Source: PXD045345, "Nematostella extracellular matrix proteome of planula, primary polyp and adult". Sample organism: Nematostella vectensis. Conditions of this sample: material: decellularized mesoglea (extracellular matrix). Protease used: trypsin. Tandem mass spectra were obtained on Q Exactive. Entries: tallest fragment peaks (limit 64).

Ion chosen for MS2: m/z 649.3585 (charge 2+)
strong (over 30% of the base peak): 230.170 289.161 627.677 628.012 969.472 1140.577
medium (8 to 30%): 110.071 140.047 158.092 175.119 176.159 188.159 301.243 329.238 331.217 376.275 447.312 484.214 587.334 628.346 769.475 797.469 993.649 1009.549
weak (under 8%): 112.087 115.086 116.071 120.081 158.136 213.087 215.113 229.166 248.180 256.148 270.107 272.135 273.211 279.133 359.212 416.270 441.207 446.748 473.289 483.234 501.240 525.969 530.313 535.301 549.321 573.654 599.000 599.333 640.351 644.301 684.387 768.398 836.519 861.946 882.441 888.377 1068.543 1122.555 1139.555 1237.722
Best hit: [TMT6plex]-VSGGGPLPDGGR
Assignment confidence: 0.99
Modifications: a TMT 6/10/11-plex tag on the N-terminus; Monoisotopic mass: 1296.6989 Da; Precursor mass error: +2.7 ppm; Explained intensity: 55%; Backbone bonds with an ion: 9 of 11; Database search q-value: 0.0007; Protein match: Hemicentin-1-like von Willebrand factor A domain-containing protein (NEMVEDRAFT_v1g242345, A7S2A9); Residues: 55-66; Observed mass: 1296.702 Da; Stretches of unproven order: P8-D9
Labelled peaks: 112.087: imm(R-NH3) | 158.092: y1-NH3 | 175.119: y1 | 213.087: internal-PD | 215.113: y2-NH3 | 230.170: cleaved tag | 270.107: internal-PDG | 272.135: y3-NH3 | 289.161: y3 | 301.243: a1 | 329.238: b1 | 416.270: b2 | 473.289: b3 | 483.234: y5-H2O | 484.214: y5-NH3 | 501.240: y5 | 530.313: b4 | 587.334: b5 | 640.351: precursor-H2O++ | 684.387: b6 | 768.398: y8 | 769.475: a7 | 797.469: b7 | 882.441: y10 | 969.472: y11 | 1009.549: b9